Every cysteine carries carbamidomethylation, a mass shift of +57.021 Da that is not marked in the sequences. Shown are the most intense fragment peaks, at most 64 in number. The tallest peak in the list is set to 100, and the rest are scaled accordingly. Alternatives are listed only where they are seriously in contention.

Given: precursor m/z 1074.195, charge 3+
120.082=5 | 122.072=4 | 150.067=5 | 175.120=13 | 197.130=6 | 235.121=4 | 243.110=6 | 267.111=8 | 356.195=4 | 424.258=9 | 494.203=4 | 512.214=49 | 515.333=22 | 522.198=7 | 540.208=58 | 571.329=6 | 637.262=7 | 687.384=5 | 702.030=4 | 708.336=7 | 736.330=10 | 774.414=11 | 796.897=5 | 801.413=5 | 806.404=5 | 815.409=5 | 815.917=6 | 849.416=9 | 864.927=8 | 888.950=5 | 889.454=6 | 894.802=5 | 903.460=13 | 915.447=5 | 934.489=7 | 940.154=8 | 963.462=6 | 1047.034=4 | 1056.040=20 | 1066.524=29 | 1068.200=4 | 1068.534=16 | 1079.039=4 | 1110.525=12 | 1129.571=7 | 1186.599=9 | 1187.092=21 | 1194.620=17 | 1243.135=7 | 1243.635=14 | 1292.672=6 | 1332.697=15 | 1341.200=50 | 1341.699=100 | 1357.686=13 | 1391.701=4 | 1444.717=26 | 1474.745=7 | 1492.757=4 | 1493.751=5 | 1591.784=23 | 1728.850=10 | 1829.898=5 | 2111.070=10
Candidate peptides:
1. GSEEHPVINFPLATHFSYKYESGDVLQR (99%)
Modified residues: none | Formula: C146H214N38O45 | Calculated monoisotopic mass: 3219.5625 Da | Explained intensity: 92% | Bonds covered: 18 of 27 | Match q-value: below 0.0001 | Source protein: Single-stranded DNA-binding protein, mitochondrial (LOC113508427, A0A7E5X262) | Location: 53-80 | Neutral mass: 3219.563 Da | Residues whose order the peaks leave open: G1-H5, P11-A13, G23-D24, V25-Q27
Ion assignments: 175.120: y(1) +R; 515.333: y(4) +VLQ; 687.384: y(6) +GD; 774.414: y(7) +S; 903.460: y(8) +E; 1066.524: y(9) +Y; 1194.620: y(10) +K; 1357.686: y(11) +Y; 1444.717: y(12) +S; 1591.784: y(13) +F; 1728.850: y(14) +H; 864.927: y(14)^2; 1829.898: y(15) +T; 915.447: y(15)^2; 2111.070: y(18) +PLA; 1056.040: y(18)^2; 1129.571: y(19)^2 +F; 1186.599: y(20)^2 +N; 1243.135: y(21)^2 +I; 1292.672: y(22)^2 +V; 1341.200: y(23)^2 +P; 540.208: b(5); 637.262: b(6) +P; 736.330: b(7) +V; 849.416: b(8) +I; 963.462: b(9) +N; 1110.525: b(10) +F; 1391.701: b(13) +PLA; 1492.757: b(14) +T; 815.409: b(15)^2 +H; 888.950: b(16)^2 +F; 1047.034: y(18)-H2O^2; 1332.697: y(23)-NH3^2; 522.198: b(5)-H2O; 1474.745: b(14)-H2O; 806.404: b(15)-H2O^2; 512.214: a(5); 708.336: a(7); 1068.200: parent-H2O^3; 1068.534: parent-NH3^3; 197.130: internal-PV; 235.121: internal-HP; 267.111: internal-EH; 424.258: internal-PVIN; 571.329: internal-PVINF; 120.082: Imm-F; 815.917: b(15)^2 M+1; 889.454: b(16)^2 M+1; 1187.092: y(20)^2 M+1; 1243.635: y(21)^2 M+1; 1341.699: y(23)^2 M+1; 1493.751: b(14) M+1

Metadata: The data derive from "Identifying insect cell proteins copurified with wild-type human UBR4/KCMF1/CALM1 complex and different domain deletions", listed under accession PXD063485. Source organism: Trichoplusia ni. The sample: strain: High Five cells; material: purified recombinant human UBR4/KCMF1/CALM1 complex with copurified insect proteins; extract: HisTrap affinity and size-exclusion purification. Proteolytic enzyme: trypsin. MS instrument: Orbitrap Exploris 480 | fragmentation: HCD.